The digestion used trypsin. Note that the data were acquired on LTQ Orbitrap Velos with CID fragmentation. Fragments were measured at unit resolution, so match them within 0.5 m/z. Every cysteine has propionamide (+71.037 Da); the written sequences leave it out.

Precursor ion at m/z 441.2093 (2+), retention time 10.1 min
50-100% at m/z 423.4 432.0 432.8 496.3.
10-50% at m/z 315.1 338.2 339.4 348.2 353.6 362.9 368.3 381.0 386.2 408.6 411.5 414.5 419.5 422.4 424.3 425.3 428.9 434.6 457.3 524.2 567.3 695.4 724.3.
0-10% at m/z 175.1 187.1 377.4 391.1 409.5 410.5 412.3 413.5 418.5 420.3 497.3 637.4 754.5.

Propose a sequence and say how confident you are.
ADQAASYR
Est. probability: 0.99

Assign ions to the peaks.
175.1 -> y1; 187.1 -> b2; 315.1 -> b3; 338.2 -> y2; 348.2 -> y6(2+); 368.3 -> b4-H2O; 386.2 -> b4; 425.3 -> y3; 432.0 -> parent-H2O(2+); 457.3 -> b5; 496.3 -> y4; 497.3 -> y4 M+1; 567.3 -> y5; 695.4 -> y6

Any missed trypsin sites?
It has none.